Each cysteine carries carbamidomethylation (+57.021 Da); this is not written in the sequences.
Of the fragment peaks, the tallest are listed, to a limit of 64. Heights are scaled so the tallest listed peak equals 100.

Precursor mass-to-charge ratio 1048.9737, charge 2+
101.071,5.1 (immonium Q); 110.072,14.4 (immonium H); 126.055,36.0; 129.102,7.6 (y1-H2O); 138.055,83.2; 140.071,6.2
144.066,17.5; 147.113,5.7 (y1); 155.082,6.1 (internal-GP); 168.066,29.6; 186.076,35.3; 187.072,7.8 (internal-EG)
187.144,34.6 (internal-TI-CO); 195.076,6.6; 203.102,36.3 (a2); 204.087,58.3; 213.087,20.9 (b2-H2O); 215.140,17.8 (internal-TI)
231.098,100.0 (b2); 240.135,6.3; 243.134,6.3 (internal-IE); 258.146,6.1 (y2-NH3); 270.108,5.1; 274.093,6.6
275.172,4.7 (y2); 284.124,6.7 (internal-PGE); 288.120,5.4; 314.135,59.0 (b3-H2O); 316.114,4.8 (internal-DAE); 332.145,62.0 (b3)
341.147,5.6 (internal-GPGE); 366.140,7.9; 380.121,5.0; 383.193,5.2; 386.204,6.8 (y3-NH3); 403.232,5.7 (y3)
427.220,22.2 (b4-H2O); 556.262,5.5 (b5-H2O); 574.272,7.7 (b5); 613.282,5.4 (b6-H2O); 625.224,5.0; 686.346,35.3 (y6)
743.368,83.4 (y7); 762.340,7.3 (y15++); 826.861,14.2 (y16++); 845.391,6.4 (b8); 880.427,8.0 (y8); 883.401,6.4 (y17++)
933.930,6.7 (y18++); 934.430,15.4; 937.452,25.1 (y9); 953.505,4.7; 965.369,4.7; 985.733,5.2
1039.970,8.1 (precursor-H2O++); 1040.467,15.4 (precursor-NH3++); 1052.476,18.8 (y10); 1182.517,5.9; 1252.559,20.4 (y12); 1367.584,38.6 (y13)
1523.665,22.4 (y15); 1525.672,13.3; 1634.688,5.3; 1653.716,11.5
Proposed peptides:
#1 TETIEGVDAEDGHGPGEQQK [0.99]
Monoisotopic mass: 2095.9294 Da; Bonds covered: 14 of 19; From protein: Complement factor B (CFB, P00751); Position in protein: 239-258; Protein's organism: Homo sapiens; Measured neutral mass: 2095.933 Da; Order taken from the database: T1-E2, G6-V7, A9-E10, P15-E17

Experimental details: The analysed material came from Homo sapiens. Sample details: material: plasma; extract: strong anion exchange eluate, 0.8 M NaCl, chondroitinase ABC; method: Q Exactive, HCD. Fragmentation technique: HCD.